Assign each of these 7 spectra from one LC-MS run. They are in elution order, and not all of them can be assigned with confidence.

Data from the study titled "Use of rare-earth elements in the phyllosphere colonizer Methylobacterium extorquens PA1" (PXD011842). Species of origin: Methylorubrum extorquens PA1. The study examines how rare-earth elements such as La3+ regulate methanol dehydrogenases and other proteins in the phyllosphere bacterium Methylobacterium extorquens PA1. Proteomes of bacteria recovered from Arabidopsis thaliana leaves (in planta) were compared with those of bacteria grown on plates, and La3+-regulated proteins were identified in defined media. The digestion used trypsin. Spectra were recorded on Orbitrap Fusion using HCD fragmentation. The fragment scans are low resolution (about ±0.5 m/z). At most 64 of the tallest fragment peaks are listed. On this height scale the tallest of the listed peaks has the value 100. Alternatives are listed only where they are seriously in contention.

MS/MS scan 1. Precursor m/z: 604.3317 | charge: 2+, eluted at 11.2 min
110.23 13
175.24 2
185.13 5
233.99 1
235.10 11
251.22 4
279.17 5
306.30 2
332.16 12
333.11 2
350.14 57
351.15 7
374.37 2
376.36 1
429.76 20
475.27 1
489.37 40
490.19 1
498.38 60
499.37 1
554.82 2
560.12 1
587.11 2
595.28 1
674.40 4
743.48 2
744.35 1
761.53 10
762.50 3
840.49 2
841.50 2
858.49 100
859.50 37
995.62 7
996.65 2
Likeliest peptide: VIHPSAQTGAAR (confident, 99%)
Neutral mass: 1206.649 Da
What each peak is:
110.23 13 <imm. H>
175.24 2 <y1>
185.13 5 <a2>
233.99 1 <?>
235.10 11 <?>
251.22 4 <?>
279.17 5 <?>
306.30 2 <?>
332.16 12 <b3-H2O>
333.11 2 <?>
350.14 57 <b3>
351.15 7 <b3 isotope>
374.37 2 <?>
376.36 1 <?>
429.76 20 <y9 2+>
475.27 1 <?>
489.37 40 <y10-H2O 2+>
490.19 1 <?>
498.38 60 <y10 2+>
499.37 1 <?>
554.82 2 <?>
560.12 1 <?>
587.11 2 <?>
595.28 1 <?>
674.40 4 <y7>
743.48 2 <?>
744.35 1 <?>
761.53 10 <y8>
762.50 3 <y8 isotope>
840.49 2 <y9-H2O>
841.50 2 <?>
858.49 100 <y9>
859.50 37 <y9 isotope>
995.62 7 <y10>
996.65 2 <y10 isotope>

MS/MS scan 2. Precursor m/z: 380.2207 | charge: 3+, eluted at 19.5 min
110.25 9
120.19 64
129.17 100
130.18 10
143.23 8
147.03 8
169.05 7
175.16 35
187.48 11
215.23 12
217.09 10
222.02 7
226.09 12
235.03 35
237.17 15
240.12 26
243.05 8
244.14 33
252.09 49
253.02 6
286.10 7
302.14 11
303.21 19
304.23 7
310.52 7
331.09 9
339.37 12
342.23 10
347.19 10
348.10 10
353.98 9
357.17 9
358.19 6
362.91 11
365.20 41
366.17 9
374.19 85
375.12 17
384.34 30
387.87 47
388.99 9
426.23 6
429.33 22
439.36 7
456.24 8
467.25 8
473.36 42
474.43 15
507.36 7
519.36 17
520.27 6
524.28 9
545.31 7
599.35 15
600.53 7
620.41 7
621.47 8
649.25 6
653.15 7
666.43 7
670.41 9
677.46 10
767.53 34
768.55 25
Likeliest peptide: NHLPGFVAKR (confident, 99%)
Neutral mass: 1137.640 Da
What each peak is:
110.25 9 <?>
120.19 64 <imm. F>
129.17 100 <?>
130.18 10 <?>
143.23 8 <?>
147.03 8 <?>
169.05 7 <?>
175.16 35 <y1>
187.48 11 <?>
215.23 12 <?>
217.09 10 <?>
222.02 7 <?>
226.09 12 <?>
235.03 35 <?>
237.17 15 <y4 2+>
240.12 26 <?>
243.05 8 <?>
244.14 33 <?>
252.09 49 <b2>
253.02 6 <?>
286.10 7 <y2-NH3>
302.14 11 <?>
303.21 19 <y2>
304.23 7 <?>
310.52 7 <?>
331.09 9 <?>
339.37 12 <y6 2+>
342.23 10 <y9 3+>
347.19 10 <b3-H2O>
348.10 10 <?>
353.98 9 <?>
357.17 9 <?>
358.19 6 <?>
362.91 11 <?>
365.20 41 <b3>
366.17 9 <b3 isotope>
374.19 85 <?>
375.12 17 <?>
384.34 30 <?>
387.87 47 <y7 2+>
388.99 9 <?>
426.23 6 <?>
429.33 22 <?>
439.36 7 <?>
456.24 8 <y4-NH3>
467.25 8 <?>
473.36 42 <y4>
474.43 15 <y4 isotope>
507.36 7 <?>
519.36 17 <b5>
520.27 6 <b5 isotope>
524.28 9 <?>
545.31 7 <?>
599.35 15 <?>
600.53 7 <?>
620.41 7 <y5>
621.47 8 <?>
649.25 6 <?>
653.15 7 <?>
666.43 7 <b6>
670.41 9 <?>
677.46 10 <y6>
767.53 34 <?>
768.55 25 <?>

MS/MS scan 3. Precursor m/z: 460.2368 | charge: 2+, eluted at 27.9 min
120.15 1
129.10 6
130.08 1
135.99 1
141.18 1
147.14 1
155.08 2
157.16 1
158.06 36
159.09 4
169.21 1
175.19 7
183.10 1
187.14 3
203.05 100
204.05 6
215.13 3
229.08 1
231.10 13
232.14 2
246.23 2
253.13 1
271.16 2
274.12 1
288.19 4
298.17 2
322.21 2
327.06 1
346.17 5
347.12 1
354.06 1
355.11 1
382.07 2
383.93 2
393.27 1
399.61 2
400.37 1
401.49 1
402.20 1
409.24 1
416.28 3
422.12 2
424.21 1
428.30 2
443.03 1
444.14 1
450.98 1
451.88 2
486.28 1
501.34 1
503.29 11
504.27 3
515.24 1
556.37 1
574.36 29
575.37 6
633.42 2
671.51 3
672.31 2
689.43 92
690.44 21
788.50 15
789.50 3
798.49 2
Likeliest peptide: MVDASQIR (confident, 99%)
Neutral mass: 918.459 Da
What each peak is:
120.15 1 <?>
129.10 6 <?>
130.08 1 <?>
135.99 1 <?>
141.18 1 <?>
147.14 1 <?>
155.08 2 <?>
157.16 1 <?>
158.06 36 <y1-NH3>
159.09 4 <?>
169.21 1 <?>
175.19 7 <y1>
183.10 1 <?>
187.14 3 <?>
203.05 100 <a2>
204.05 6 <?>
215.13 3 <?>
229.08 1 <?>
231.10 13 <b2>
232.14 2 <?>
246.23 2 <?>
253.13 1 <?>
271.16 2 <y2-NH3>
274.12 1 <?>
288.19 4 <y2>
298.17 2 <?>
322.21 2 <?>
327.06 1 <?>
346.17 5 <b3>
347.12 1 <?>
354.06 1 <?>
355.11 1 <?>
382.07 2 <?>
383.93 2 <?>
393.27 1 <?>
399.61 2 <?>
400.37 1 <?>
401.49 1 <?>
402.20 1 <?>
409.24 1 <?>
416.28 3 <y3>
422.12 2 <?>
424.21 1 <?>
428.30 2 <?>
443.03 1 <?>
444.14 1 <?>
450.98 1 <?>
451.88 2 <?>
486.28 1 <?>
501.34 1 <?>
503.29 11 <y4>
504.27 3 <b5>
515.24 1 <?>
556.37 1 <?>
574.36 29 <y5>
575.37 6 <y5 isotope>
633.42 2 <?>
671.51 3 <y6-H2O>
672.31 2 <?>
689.43 92 <y6>
690.44 21 <y6 isotope>
788.50 15 <y7>
789.50 3 <y7 isotope>
798.49 2 <?>

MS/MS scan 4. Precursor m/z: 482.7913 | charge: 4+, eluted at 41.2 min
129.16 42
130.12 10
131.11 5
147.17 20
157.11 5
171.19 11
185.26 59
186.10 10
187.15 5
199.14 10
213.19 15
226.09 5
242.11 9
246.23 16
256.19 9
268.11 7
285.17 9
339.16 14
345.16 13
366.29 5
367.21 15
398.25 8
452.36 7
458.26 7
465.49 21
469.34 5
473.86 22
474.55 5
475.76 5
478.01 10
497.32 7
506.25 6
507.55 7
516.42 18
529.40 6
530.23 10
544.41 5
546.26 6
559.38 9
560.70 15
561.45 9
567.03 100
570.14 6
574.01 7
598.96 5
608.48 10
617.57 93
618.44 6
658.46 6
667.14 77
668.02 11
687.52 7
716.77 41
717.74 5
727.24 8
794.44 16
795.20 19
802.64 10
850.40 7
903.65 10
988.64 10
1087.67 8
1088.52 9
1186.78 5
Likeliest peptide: VLQGVVVSDKTDKTIVVK (confident, 99%)
Neutral mass: 1927.136 Da
What each peak is:
129.16 42 <y1-H2O>
130.12 10 <?>
131.11 5 <?>
147.17 20 <y1>
157.11 5 <?>
171.19 11 <b3 2+>
185.26 59 <a2>
186.10 10 <?>
187.15 5 <?>
199.14 10 <?>
213.19 15 <b2>
226.09 5 <?>
242.11 9 <?>
246.23 16 <y2>
256.19 9 <?>
268.11 7 <?>
285.17 9 <?>
339.16 14 <?>
345.16 13 <y3>
366.29 5 <?>
367.21 15 <?>
398.25 8 <b4>
452.36 7 <y8 2+>
458.26 7 <y4>
465.49 21 <?>
469.34 5 <a5>
473.86 22 <?>
474.55 5 <?>
475.76 5 <?>
478.01 10 <?>
497.32 7 <b5>
506.25 6 <?>
507.55 7 <y9-H2O 2+>
516.42 18 <y9 2+>
529.40 6 <?>
530.23 10 <y15 3+>
544.41 5 <?>
546.26 6 <?>
559.38 9 <y5>
560.70 15 <?>
561.45 9 <?>
567.03 100 <?>
570.14 6 <?>
574.01 7 <y10 2+>
598.96 5 <?>
608.48 10 <y11-H2O 2+>
617.57 93 <y11 2+>
618.44 6 <?>
658.46 6 <?>
667.14 77 <y12 2+>
668.02 11 <?>
687.52 7 <y6>
716.77 41 <y13 2+>
717.74 5 <?>
727.24 8 <?>
794.44 16 <y15 2+>
795.20 19 <?>
802.64 10 <y7>
850.40 7 <?>
903.65 10 <y8>
988.64 10 <?>
1087.67 8 <?>
1088.52 9 <?>
1186.78 5 <?>

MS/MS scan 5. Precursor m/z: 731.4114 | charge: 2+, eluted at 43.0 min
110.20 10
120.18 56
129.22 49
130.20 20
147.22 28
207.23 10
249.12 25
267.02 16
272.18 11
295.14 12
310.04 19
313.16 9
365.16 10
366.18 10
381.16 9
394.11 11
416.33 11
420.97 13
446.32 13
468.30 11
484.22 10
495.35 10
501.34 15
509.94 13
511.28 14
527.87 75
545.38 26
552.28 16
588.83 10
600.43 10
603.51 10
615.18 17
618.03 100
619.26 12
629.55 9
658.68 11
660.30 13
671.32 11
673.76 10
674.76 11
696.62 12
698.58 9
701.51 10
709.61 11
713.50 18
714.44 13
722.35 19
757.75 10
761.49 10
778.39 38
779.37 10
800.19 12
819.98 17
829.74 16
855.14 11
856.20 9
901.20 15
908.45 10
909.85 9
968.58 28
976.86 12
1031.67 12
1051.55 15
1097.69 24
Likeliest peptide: KVHEIMTSLIYK (likely, 65%); or KVHEIMTSLLYK (unlikely, 35%)
The I/L forms fit the peaks equally well.
Neutral mass: 1460.808 Da
What each peak is, assuming the first:
110.20 10 <imm. H>
120.18 56 <?>
129.22 49 <y1-H2O>
130.20 20 <?>
147.22 28 <y1>
207.23 10 <?>
249.12 25 <?>
267.02 16 <?>
272.18 11 <?>
295.14 12 <?>
310.04 19 <y2>
313.16 9 <?>
365.16 10 <b3>
366.18 10 <?>
381.16 9 <?>
394.11 11 <?>
416.33 11 <?>
420.97 13 <?>
446.32 13 <?>
468.30 11 <?>
484.22 10 <?>
495.35 10 <?>
501.34 15 <?>
509.94 13 <?>
511.28 14 <?>
527.87 75 <?>
545.38 26 <?>
552.28 16 <?>
588.83 10 <?>
600.43 10 <?>
603.51 10 <?>
615.18 17 <?>
618.03 100 <y10 2+>
619.26 12 <?>
629.55 9 <?>
658.68 11 <?>
660.30 13 <?>
671.32 11 <?>
673.76 10 <?>
674.76 11 <?>
696.62 12 <?>
698.58 9 <?>
701.51 10 <?>
709.61 11 <?>
713.50 18 <?>
714.44 13 <?>
722.35 19 <p-H2O 2+>
757.75 10 <?>
761.49 10 <?>
778.39 38 <?>
779.37 10 <?>
800.19 12 <?>
819.98 17 <?>
829.74 16 <?>
855.14 11 <?>
856.20 9 <?>
901.20 15 <?>
908.45 10 <b8-H2O>
909.85 9 <?>
968.58 28 <y8>
976.86 12 <?>
1031.67 12 <?>
1051.55 15 <?>
1097.69 24 <y9>

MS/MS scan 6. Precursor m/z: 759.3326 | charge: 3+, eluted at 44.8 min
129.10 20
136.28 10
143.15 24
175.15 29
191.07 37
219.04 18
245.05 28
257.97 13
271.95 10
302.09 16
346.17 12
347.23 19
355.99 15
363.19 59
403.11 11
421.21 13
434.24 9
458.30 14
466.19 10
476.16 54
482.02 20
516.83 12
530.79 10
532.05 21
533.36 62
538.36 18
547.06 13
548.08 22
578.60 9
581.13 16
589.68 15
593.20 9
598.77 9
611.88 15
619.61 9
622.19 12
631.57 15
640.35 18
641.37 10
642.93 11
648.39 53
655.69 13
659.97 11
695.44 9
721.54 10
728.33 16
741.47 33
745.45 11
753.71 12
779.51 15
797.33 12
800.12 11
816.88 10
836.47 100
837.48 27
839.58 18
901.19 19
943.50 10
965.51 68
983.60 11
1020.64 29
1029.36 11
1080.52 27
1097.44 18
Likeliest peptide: SMQEYKDTGGVDEGMDGISTR (confident, 99%)
Neutral mass: 2274.976 Da
What each peak is:
129.10 20 <?>
136.28 10 <?>
143.15 24 <?>
175.15 29 <y1>
191.07 37 <a2>
219.04 18 <b2>
245.05 28 <?>
257.97 13 <?>
271.95 10 <?>
302.09 16 <?>
346.17 12 <y3-NH3>
347.23 19 <b3>
355.99 15 <?>
363.19 59 <y3>
403.11 11 <?>
421.21 13 <?>
434.24 9 <?>
458.30 14 <y4-H2O or b4-H2O>
466.19 10 <?>
476.16 54 <b4>
482.02 20 <?>
516.83 12 <?>
530.79 10 <?>
532.05 21 <?>
533.36 62 <y5>
538.36 18 <?>
547.06 13 <?>
548.08 22 <?>
578.60 9 <?>
581.13 16 <?>
589.68 15 <?>
593.20 9 <?>
598.77 9 <b11 2+>
611.88 15 <?>
619.61 9 <?>
622.19 12 <?>
631.57 15 <?>
640.35 18 <?>
641.37 10 <?>
642.93 11 <?>
648.39 53 <y6>
655.69 13 <?>
659.97 11 <?>
695.44 9 <?>
721.54 10 <?>
728.33 16 <?>
741.47 33 <?>
745.45 11 <?>
753.71 12 <p-H2O 3+>
779.51 15 <y7>
797.33 12 <?>
800.12 11 <?>
816.88 10 <?>
836.47 100 <y8>
837.48 27 <y8 isotope>
839.58 18 <?>
901.19 19 <y17 2+ or b17 2+>
943.50 10 <?>
965.51 68 <y9>
983.60 11 <b8>
1020.64 29 <?>
1029.36 11 <?>
1080.52 27 <y10>
1097.44 18 <b10>

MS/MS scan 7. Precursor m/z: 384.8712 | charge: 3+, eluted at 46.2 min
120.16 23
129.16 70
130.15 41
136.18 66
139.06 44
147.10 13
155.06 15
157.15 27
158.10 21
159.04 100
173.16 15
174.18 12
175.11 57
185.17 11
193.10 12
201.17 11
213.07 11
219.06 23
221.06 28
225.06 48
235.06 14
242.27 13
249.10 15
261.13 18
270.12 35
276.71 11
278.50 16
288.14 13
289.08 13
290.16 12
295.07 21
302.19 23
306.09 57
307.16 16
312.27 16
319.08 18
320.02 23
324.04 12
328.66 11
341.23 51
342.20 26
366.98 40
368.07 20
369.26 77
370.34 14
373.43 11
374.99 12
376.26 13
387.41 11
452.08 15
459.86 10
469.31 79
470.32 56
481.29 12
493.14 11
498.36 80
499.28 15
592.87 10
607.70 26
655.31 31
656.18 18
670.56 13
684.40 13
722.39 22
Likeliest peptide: RLVEWYMR (confident, 99%)
Neutral mass: 1151.592 Da
What each peak is:
120.16 23 <?>
129.16 70 <a1>
130.15 41 <?>
136.18 66 <imm. Y>
139.06 44 <?>
147.10 13 <?>
155.06 15 <?>
157.15 27 <y1-H2O>
158.10 21 <?>
159.04 100 <imm. W>
173.16 15 <?>
174.18 12 <?>
175.11 57 <y1>
185.17 11 <b3 2+>
193.10 12 <?>
201.17 11 <?>
213.07 11 <?>
219.06 23 <?>
221.06 28 <?>
225.06 48 <?>
235.06 14 <?>
242.27 13 <a2>
249.10 15 <?>
261.13 18 <?>
270.12 35 <b2>
276.71 11 <?>
278.50 16 <?>
288.14 13 <y2-H2O>
289.08 13 <?>
290.16 12 <?>
295.07 21 <?>
302.19 23 <?>
306.09 57 <y2>
307.16 16 <?>
312.27 16 <?>
319.08 18 <?>
320.02 23 <?>
324.04 12 <?>
328.66 11 <?>
341.23 51 <a3>
342.20 26 <?>
366.98 40 <?>
368.07 20 <?>
369.26 77 <b3>
370.34 14 <b3 isotope>
373.43 11 <?>
374.99 12 <?>
376.26 13 <?>
387.41 11 <?>
452.08 15 <?>
459.86 10 <?>
469.31 79 <y3>
470.32 56 <?>
481.29 12 <?>
493.14 11 <?>
498.36 80 <b4>
499.28 15 <b4 isotope>
592.87 10 <?>
607.70 26 <?>
655.31 31 <y4>
656.18 18 <?>
670.56 13 <?>
684.40 13 <b5>
722.39 22 <?>